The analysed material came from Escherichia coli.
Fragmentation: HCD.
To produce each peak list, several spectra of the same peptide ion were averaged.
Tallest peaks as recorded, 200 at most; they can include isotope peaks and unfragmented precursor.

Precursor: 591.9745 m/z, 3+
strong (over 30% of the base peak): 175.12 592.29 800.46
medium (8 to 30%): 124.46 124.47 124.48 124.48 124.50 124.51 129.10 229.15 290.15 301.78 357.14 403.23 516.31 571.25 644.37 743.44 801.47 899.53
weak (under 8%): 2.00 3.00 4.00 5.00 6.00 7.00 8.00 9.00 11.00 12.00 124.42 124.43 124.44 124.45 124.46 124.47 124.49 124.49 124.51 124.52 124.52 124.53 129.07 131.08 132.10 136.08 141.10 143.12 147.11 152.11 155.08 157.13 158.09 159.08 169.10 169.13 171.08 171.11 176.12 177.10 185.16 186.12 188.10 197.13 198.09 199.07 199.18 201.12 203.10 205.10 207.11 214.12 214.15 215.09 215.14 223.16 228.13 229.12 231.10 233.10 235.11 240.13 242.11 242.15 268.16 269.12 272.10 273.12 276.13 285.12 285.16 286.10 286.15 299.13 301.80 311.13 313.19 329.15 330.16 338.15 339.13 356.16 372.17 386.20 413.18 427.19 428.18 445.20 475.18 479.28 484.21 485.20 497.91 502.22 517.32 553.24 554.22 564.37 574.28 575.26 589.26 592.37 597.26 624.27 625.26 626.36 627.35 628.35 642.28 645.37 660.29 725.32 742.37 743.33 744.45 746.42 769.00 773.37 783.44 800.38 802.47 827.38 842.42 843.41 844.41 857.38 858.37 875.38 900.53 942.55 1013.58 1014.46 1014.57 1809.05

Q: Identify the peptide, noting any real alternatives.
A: QSSAAGSATNVGVQILDR (prob. 99%)

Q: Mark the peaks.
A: 800.46 is y_7, 175.12 is y_1, 801.47 is y_7 isotope, 644.37 is y_5, 516.31 is y_4, 403.23 is y_3, 899.53 is y_8, 743.44 is y_6, 357.14 is b_4-NH3, 571.25 is b_7-H2O, 290.15 is y_2, 802.47 is y_7 2nd isotope, 1013.58 is y_9, 645.37 is y_5 isotope, 356.16 is b_4-H2O, 642.28 is b_8-H2O, 285.16 is int. GVQ, 627.35 is y_5-NH3, 198.09 is b_2-H2O, 857.38 is b_10-H2O, 743.33 is b_9-H2O, 186.12 is int. NV-CO, 428.18 is b_5-NH3, 875.38 is b_10, 228.13 is int. VQ, 427.19 is b_5-H2O, 900.53 is y_8 isotope, 744.45 is y_6 isotope, 214.12 is int. NV, 1014.57 is y_9 isotope, 589.26 is b_7, 517.32 is y_4 isotope, 660.29 is b_8, 199.07 is b_2-NH3, 158.09 is y_1-NH3, 188.10 is a_2, 485.20 is b_6-NH3, 229.12 is int. LD, 484.21 is b_6-H2O, 131.08 is int. SA-CO, 201.12 is int. LD-CO, 129.07 is int. AG, 783.44 is y_7-NH3, 242.15 is int. QI, 214.15 is int. QI-CO, 159.08 is int. SA, 386.20 is y_3-NH3, 502.22 is b_6, 445.20 is b_5, 286.10 is b_3-NH3, 858.37 is b_10-H2O isotope, 273.12 is y_2-NH3, 176.12 is y_1 isotope, 628.35 is y_5-NH3 isotope, 285.12 is b_3-H2O, 626.36 is y_5-H2O

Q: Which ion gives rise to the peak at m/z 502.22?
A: Ion: b_6. m/z: 502.22. Corresponds to the first 6 residues (QSSAAG), charge 1+.

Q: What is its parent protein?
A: Type-1 fimbrial protein, A chain (fimA, P04128), residues 112 to 129.

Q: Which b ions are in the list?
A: b5, b6, b7, b8 and b10.

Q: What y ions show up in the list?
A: y1, y2, y3, y4, y5, y6, y7, y8 and y9.